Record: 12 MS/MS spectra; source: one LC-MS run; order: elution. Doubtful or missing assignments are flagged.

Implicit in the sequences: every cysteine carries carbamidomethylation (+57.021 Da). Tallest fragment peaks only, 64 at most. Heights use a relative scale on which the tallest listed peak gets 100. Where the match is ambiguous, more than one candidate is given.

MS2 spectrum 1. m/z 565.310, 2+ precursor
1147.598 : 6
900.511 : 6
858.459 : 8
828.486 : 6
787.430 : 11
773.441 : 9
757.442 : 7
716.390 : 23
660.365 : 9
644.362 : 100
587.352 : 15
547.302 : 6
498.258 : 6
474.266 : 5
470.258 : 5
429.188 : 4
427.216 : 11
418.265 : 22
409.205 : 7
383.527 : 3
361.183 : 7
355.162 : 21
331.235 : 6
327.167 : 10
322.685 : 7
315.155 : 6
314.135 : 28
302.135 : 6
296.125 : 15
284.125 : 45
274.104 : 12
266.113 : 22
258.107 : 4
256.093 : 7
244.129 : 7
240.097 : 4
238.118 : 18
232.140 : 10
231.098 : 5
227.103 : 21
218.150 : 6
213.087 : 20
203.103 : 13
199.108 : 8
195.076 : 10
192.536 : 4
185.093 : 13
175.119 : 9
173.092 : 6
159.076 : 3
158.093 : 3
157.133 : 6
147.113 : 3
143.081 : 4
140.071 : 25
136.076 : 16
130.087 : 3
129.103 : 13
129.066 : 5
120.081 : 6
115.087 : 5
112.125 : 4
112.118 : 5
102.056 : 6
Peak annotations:
a1+: 102.056
y1-H2O+: 129.103
y1-NH3+: 130.087
y1+: 147.113
a2+: 203.103
b2-H2O+: 213.087
y2+: 218.150
b2+: 231.098
int. TAA: 244.129
b3-H2O+: 284.125
int. PES-H2O: 296.125
b3+: 302.135
int. PES: 314.135
y6++: 322.685
y3+: 331.235
b4-H2O+: 355.162
y4+: 418.265
int. LPES: 427.216
int. PESLA: 498.258
y5+: 547.302
y6+: 644.362
y7+: 757.442
y8+: 828.486
Sequence: ETAALPESLAK
Posterior probability: 0.99
Calculated monoisotopic mass: 1128.6027 Da; From protein: Sporulation repeat-containing protein (TPE_1750, S6A8Q2)
Likely co-fragmented peptide: ASDAAEIIEGR [z=2] - b2+ 159.076, y1+ 175.119, y2+ 232.140, b3+ 274.104, y3+ 361.183, y4+ 474.266, y5+ 587.352, y6+ 716.390, y7+ 787.430

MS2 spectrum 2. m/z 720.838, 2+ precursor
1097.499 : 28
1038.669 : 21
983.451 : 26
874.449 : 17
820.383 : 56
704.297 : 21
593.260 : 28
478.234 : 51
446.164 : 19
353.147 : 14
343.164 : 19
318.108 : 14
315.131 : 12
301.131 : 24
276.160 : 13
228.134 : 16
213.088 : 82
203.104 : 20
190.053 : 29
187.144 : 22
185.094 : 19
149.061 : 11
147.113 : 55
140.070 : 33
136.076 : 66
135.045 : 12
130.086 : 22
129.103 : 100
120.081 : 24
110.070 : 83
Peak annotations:
y1-H2O+: 129.103
y1-NH3+: 130.086
Imm-Y: 136.076
y1+: 147.113
a2+: 203.104
b2-H2O+: 213.088
int. IN: 228.134
y2+: 276.160
int. QDA: 315.131
int. VQD: 343.164
y4+: 478.234
y5+: 593.260
y6-NH3+: 704.297
y7+: 820.383
y8+: 983.451
y9+: 1097.499
Sequence: ETINYVQDAMEK
Posterior probability: 0.99
Calculated monoisotopic mass: 1439.6602 Da; From protein: RNA polymerase sigma-24 factor (TPE_0771, S5ZL20)

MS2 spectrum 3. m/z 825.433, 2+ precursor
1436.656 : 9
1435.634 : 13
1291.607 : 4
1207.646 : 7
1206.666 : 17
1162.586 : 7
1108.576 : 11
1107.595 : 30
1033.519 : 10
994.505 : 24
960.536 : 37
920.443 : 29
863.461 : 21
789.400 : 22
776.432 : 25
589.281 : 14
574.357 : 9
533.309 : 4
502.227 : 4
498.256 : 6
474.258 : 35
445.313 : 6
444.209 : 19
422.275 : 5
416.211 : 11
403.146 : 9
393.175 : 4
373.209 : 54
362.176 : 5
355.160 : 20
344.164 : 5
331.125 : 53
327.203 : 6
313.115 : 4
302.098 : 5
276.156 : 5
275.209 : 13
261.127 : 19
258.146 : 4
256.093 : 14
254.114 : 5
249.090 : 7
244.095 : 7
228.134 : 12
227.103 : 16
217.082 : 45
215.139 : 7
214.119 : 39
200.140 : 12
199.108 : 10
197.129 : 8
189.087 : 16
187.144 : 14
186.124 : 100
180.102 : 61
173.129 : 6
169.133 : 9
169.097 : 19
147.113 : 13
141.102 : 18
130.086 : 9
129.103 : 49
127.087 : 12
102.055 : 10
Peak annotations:
Imm-E: 102.055
y1-H2O+: 129.103
y1-NH3+: 130.086
y1+: 147.113
a2+: 189.087
b2+: 217.082
y2+: 275.209
b3-H2O+: 313.115
int. NLV: 327.203
b3+: 331.125
int. PEQ: 355.160
a4+: 416.211
y3+: 422.275
b4+: 444.209
int. PEQF: 502.227
y4-NH3+: 533.309
y6+: 776.432
y7+: 863.461
y8+: 994.505
y9+: 1107.595
y10+: 1206.666
Sequence: SENLVLMSPEQFKK
Posterior probability: 0.99
Calculated monoisotopic mass: 1648.8494 Da; From protein: Coenzyme A disulfide reductase (TPE_2679, S6A585)
Likely co-fragmented peptide: NVGSEEIMSIDTPEK [z=2] - b2+ 214.119, y2+ 276.156, y3+ 373.209, y4+ 474.258, y5+ 589.281, y7+ 789.400, y8+ 920.443, y9+ 1033.519, y11+ 1291.607

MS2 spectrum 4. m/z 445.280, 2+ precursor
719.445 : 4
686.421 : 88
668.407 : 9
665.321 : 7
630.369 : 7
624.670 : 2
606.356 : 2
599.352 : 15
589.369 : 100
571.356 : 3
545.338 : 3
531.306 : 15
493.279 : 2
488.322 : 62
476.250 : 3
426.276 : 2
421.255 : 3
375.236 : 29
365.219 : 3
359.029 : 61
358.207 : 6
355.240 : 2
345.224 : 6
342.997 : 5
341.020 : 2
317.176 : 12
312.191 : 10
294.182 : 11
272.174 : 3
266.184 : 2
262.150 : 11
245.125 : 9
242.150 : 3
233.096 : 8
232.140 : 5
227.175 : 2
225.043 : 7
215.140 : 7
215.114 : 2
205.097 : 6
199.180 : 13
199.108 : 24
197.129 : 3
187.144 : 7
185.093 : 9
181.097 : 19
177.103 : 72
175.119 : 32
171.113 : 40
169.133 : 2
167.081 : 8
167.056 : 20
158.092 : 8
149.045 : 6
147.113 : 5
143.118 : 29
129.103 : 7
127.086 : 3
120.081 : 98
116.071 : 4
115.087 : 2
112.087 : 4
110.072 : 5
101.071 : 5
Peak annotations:
Imm-Q: 101.071
Imm-F: 120.081
y1-H2O+: 129.103
a2+: 143.118
y1+: 147.113
b2+: 171.113
b3-H2O+: 266.184
y2+: 294.182
y3+: 365.219
y4-NH3+: 476.250
y4+: 493.279
y5+: 606.356
y6+: 719.445
Sequence: AVLLQAFK
Posterior probability: 0.99
Calculated monoisotopic mass: 888.5433 Da; From protein: HEAT repeat-containing PBS lyase (TPE_0393, S6A7Y4)
Likely co-fragmented peptide: GFPTILSR [z=2] - y1+ 175.119, b2+ 205.097, y2+ 262.150, y3+ 375.236, y4+ 488.322, y5+ 589.369, y6+ 686.421

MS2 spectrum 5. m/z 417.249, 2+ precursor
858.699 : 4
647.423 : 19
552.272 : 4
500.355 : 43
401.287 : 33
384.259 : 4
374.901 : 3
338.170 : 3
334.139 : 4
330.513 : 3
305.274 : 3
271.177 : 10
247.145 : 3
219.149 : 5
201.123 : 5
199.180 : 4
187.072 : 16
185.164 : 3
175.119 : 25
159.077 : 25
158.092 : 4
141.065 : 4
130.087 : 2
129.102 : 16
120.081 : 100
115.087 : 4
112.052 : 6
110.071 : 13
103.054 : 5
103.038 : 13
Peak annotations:
Imm-F: 120.081
y1-NH3+: 158.092
a2+: 159.077
y1+: 175.119
b2+: 187.072
int. FV-CO: 219.149
int. FV: 247.145
y2-NH3+: 271.177
b3+: 334.139
y3-NH3+: 384.259
y3+: 401.287
y4+: 500.355
y5+: 647.423
Sequence: DAFVILR
Posterior probability: 0.95
Calculated monoisotopic mass: 832.4807 Da; From protein: ATP-dependent helicase DinG (TPE_1690, S5ZNL5)

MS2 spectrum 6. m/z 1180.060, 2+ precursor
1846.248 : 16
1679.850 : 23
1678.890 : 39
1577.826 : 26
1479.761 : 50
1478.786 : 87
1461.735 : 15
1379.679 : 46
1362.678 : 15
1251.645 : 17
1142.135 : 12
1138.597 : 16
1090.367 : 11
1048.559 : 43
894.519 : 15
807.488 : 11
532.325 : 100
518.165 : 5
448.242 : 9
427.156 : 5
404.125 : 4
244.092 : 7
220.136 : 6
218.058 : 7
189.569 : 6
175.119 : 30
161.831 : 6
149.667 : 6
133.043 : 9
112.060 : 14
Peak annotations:
Imm-C(cam): 133.043
y1+: 175.119
int. GC: 218.058
b3+: 244.092
b4+: 404.125
b5+: 518.165
y4+: 532.325
y6+: 807.488
y7+: 894.519
y10+: 1251.645
y11-NH3+: 1362.678
y12-NH3+: 1461.735
y12+: 1478.786
y13+: 1577.826
y14+: 1678.890
Sequence: DAGCNYTVVQNNESFKPLFR
Posterior probability: 0.99
Calculated monoisotopic mass: 2358.1063 Da; From protein: Thioredoxin domain-containing protein (TPE_2389, S6A1R6)

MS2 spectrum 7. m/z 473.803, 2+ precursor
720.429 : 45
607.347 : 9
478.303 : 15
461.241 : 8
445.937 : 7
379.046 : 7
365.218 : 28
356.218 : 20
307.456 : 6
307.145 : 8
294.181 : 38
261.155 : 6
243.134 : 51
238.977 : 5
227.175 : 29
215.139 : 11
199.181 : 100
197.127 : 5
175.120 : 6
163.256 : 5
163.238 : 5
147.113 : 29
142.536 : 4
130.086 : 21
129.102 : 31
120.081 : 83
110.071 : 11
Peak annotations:
Imm-F: 120.081
y1-H2O+: 129.102
y1-NH3+: 130.086
y1+: 147.113
a2+: 199.181
int. LE-CO: 215.139
b2+: 227.175
int. LE: 243.134
y2+: 294.181
int. LLE: 356.218
y3+: 365.218
int. ELAF: 461.241
y4+: 478.303
y5+: 607.347
y6+: 720.429
Sequence: LLLELAFK
Posterior probability: 0.99
Calculated monoisotopic mass: 945.5899 Da; From protein: Selenocysteine-specific translation elongation factor (selB, S6A4Q6)

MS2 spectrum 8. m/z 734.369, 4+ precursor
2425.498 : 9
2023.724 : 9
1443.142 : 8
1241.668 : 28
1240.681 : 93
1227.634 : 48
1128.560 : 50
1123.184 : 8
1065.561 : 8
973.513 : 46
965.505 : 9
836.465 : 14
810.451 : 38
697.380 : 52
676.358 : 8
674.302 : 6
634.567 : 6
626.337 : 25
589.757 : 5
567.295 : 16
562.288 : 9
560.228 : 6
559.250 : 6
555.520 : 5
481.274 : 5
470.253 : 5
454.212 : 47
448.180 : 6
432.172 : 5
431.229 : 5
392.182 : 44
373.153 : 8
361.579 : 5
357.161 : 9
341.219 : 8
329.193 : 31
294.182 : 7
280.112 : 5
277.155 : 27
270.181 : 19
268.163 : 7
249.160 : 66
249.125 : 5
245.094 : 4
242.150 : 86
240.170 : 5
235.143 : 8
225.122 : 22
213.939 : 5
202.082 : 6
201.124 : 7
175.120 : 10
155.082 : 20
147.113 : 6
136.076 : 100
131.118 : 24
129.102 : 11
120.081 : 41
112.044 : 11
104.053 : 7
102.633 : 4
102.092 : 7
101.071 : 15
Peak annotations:
Imm-Q: 101.071
Imm-M: 104.053
Imm-Y: 136.076
int. PG: 155.082
y1+: 175.120
int. VT: 201.124
int. SN: 202.082
int. QL: 242.150
a2+: 249.160
int. PGL: 268.163
b2+: 277.155
int. PMQ: 357.161
b3+: 392.182
int. PGLY: 431.229
int. TSNE: 432.172
y6+: 626.337
int. PMQLGM(ox): 674.302
y13-H2O++: 676.358
y7+: 697.380
y8+: 810.451
y9+: 973.513
y12+: 1240.681
Sequence: YIDVPMQLGM(ox)VTSNEPGLYIAGSHGIR
Posterior probability: 0.55
Competing matches: YIDVPM(ox)QLGMVTSNEPGLYIAGSHGIR (0.35)
From protein: Peptidase, M24 (TPE_1651, S6A0D7)

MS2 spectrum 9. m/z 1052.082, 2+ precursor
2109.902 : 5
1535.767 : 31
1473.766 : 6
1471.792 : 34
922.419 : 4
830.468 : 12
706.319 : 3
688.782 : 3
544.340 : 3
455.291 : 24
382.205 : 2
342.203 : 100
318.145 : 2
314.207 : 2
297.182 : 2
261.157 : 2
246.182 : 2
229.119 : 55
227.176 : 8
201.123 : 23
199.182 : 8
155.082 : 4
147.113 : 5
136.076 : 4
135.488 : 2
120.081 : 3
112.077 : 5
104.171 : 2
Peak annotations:
Imm-Y: 136.076
y1+: 147.113
int. PG: 155.082
int. II-CO: 199.182
a2+: 201.123
int. II: 227.176
b2+: 229.119
y2+: 246.182
a3+: 314.207
int. PGY: 318.145
b3+: 342.203
b4+: 455.291
y5+: 544.340
y8+: 830.468
y15-CH4SO+: 1471.792
y15+: 1535.767
Sequence: DIIIIPGYGM(ox)ALSQAQGLVK
Posterior probability: 0.90
Calculated monoisotopic mass: 2102.1446 Da; From protein: proton-translocating NAD(P)(+) transhydrogenase (pntB, S5ZVB0)

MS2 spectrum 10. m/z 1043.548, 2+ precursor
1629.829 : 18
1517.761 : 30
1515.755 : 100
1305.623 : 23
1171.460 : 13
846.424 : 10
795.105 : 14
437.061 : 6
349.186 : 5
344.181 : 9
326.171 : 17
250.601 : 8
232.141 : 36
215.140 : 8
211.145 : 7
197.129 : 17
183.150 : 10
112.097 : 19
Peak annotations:
int. PI-CO: 183.150
b2-H2O+: 197.129
int. PI: 211.145
b2+: 215.140
y2+: 232.141
b3-H2O+: 326.171
b3+: 344.181
y8+: 846.424
y12+: 1305.623
y14+: 1515.755
y15+: 1629.829
Sequence: ITELNPITQMVSLLGEDGR
Posterior probability: 0.90
Calculated monoisotopic mass: 2085.0776 Da; From protein: Tpl protein (TPE_0796, S5ZL43)

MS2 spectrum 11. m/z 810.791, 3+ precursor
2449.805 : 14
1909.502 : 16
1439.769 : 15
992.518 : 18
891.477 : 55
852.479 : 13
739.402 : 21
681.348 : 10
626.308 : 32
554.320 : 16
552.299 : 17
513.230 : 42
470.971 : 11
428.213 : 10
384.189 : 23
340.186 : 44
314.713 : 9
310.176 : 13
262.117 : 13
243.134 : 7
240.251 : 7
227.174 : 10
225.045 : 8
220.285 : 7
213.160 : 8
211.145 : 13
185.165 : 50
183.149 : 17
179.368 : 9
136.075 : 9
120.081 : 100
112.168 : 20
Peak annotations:
Imm-F: 120.081
Imm-Y: 136.075
int. PL-CO: 183.149
a2+: 185.165
int. PL: 211.145
b2+: 213.160
int. IL: 227.174
int. EI: 243.134
int. FN: 262.117
y2+: 310.176
int. PLE: 340.186
int. PTNA: 384.189
int. NAEI: 428.213
int. PTNAE: 513.230
y4+: 552.299
int. PTNAEI: 626.308
y5+: 681.348
y7+: 891.477
y8+: 992.518
Sequence: LVPTNAEILIFNLTPLEIEYK
Posterior probability: 0.90
Calculated monoisotopic mass: 2429.3458 Da; From protein: Band 7 domain-containing protein (TPE_2353, S5ZQA0)

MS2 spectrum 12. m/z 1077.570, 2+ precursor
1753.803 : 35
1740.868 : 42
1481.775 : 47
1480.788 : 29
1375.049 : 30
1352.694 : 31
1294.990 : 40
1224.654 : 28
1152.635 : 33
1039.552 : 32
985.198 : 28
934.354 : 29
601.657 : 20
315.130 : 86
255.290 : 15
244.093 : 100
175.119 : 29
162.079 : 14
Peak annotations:
y1+: 175.119
b2+: 244.093
b3+: 315.130
y9+: 1039.552
y10+: 1152.635
y13+: 1480.788
Sequence: NEAVFLEQALTMYGLSVLR
Posterior probability: 0.90
Calculated monoisotopic mass: 2153.1191 Da; From protein: Serine--tRNA ligase (serS, S6A8Q3)

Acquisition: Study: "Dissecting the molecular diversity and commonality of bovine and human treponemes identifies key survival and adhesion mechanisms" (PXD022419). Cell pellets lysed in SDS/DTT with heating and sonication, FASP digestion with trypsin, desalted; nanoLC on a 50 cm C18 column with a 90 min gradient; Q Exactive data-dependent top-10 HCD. Experimental condition: organism: Treponema pedis; material: cell pellet. The digestion used trypsin. Instrument used: Q Exactive.